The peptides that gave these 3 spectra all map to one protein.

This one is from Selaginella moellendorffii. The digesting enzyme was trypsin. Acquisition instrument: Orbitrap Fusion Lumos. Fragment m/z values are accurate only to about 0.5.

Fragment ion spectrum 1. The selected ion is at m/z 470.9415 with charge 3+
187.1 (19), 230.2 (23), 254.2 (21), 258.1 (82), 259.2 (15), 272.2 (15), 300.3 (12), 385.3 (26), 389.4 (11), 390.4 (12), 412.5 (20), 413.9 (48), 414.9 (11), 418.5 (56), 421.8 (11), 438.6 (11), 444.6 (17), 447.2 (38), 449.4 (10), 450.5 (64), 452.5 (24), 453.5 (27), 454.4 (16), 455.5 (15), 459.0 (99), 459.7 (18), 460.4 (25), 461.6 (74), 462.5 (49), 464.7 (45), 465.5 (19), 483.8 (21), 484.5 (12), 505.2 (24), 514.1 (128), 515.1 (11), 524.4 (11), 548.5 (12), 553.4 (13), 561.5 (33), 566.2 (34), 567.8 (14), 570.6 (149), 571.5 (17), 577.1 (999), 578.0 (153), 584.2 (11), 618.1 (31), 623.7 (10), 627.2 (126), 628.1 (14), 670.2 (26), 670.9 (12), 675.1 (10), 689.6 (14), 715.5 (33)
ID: GTLLSLHQTATLR
Match probability: 99%
Alternative assignments: none close
Peak labels: {"460.4": "y4", "413.9": "y7^2", "514.1": "y9^2", "570.6": "y10^2", "627.2": "y11^2", "385.3": "b4", "254.2": "b3-H2O"}

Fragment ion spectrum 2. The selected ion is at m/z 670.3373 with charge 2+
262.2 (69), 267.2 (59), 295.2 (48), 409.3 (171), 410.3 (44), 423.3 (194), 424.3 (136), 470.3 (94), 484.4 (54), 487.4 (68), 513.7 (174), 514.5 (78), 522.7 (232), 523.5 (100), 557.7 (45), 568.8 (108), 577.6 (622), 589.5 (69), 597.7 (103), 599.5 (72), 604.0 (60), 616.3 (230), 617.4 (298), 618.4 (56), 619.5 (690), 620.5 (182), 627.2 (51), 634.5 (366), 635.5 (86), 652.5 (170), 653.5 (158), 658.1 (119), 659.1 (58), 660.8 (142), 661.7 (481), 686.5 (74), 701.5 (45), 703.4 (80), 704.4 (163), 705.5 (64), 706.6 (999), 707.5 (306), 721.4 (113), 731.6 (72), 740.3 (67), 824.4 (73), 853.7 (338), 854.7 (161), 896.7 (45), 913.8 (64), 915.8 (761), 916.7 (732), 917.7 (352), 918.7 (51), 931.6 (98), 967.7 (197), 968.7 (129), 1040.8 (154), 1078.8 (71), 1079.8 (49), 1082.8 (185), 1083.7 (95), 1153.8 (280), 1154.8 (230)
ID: SVADNFSPIFSR
Match probability: 99%
Alternative assignments: none close
Peak labels: {"262.2": "y2", "409.3": "y3", "619.5": "y5", "706.6": "y6", "853.7": "y7", "967.7": "y8", "484.4": "y8^2", "1082.8": "y9", "1153.8": "y10", "577.6": "y10^2", "627.2": "y11^2", "487.4": "b5", "634.5": "b6", "721.4": "b7", "931.6": "b9", "1078.8": "b10", "470.3": "b5-NH3", "617.4": "b6-NH3", "703.4": "b7-H2O", "704.4": "b7-NH3", "913.8": "b9-H2O", "661.7": "parent-H2O^2", "410.3": "y3+i", "618.4": "b6-NH3+i", "620.5": "y5+i", "635.5": "b6+i", "705.5": "b7-NH3+i", "707.5": "y6+i", "854.7": "y7+i", "968.7": "y8+i", "1079.8": "b10+i", "1083.7": "y9+i", "1154.8": "y10+i"}

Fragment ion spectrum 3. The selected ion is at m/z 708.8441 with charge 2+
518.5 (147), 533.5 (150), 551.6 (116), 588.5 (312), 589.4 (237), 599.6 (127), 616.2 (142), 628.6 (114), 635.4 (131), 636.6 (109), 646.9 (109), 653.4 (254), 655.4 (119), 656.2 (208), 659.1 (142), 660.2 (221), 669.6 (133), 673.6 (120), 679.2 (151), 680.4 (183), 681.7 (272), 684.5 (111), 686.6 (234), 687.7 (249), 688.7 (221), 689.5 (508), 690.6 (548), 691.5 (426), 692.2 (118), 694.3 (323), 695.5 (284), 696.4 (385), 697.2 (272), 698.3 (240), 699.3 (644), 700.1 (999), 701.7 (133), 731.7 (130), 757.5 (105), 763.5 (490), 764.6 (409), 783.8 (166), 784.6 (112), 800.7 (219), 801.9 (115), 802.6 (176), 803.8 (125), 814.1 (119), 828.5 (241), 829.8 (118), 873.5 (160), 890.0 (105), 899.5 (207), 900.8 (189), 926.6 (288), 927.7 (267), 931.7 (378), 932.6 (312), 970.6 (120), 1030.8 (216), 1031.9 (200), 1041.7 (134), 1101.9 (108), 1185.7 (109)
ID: (ac)-M(ox)KEAAPAVSSPDR
Match probability: 95%
Alternative assignments: none close
Peak labels: {"660.2": "y6", "828.5": "y8", "899.5": "y9", "970.6": "y10", "518.5": "b4", "686.6": "b6", "757.5": "b7", "700.1": "parent-H2O^2"}

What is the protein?
PCI domain-containing protein (SELMODRAFT_231540, D8RHS0).

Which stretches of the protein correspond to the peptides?
MKEAAPAVSSPDR (1-13), GTLLSLHQTATLR (176-188), SVADNFSPIFSR (323-334).

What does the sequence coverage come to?
Covered: 38 of 482 residues = 8%.